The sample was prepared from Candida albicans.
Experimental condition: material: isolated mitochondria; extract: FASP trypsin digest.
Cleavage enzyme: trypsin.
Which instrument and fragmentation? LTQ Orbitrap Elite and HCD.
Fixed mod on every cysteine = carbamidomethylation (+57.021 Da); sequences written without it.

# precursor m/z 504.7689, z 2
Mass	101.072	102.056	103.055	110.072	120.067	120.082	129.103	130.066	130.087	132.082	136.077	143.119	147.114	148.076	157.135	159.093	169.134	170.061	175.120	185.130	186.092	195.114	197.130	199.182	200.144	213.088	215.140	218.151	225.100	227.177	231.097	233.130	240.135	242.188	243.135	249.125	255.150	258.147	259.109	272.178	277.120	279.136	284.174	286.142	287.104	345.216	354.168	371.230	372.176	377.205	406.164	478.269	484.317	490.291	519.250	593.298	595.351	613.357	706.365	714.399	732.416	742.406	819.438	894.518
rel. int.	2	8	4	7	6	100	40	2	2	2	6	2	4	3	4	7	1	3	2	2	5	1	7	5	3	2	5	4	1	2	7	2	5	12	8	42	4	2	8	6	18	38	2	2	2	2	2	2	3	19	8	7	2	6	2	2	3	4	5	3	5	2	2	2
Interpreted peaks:
y1: 120.067
y3: 377.205
y4: 490.291
y6: 732.416
b2: 277.120
b3: 406.164
b4: 519.250
y1-H2O: 102.056
y2-H2O: 231.097
b2-H2O: 259.109
a2: 249.125
internal II-CO: 199.182
internal EI-CO: 215.140
internal II: 227.177
internal KE-H2O: 240.135
internal IK: 242.188
internal EI: 243.135
internal KE: 258.147
internal EEI-H2O: 354.168
internal IKE: 371.230
internal EEI: 372.176
internal EIIK: 484.317
immonium F: 120.082
Hits:
* FEEIIKET [good, 95%]
Modifications: none | Chemical formula: C46H73N9O16 | Error: +5.7 ppm | Explained intensity: 58% | Backbone bonds with an ion: 5 of 7 | From protein: Elongation factor 1-alpha 1 (TEF1, P0CY35) | Residues: 165-172 | Organism: Candida albicans | Neutral mass: 1007.523 Da | Termini: one end was not made by the enzyme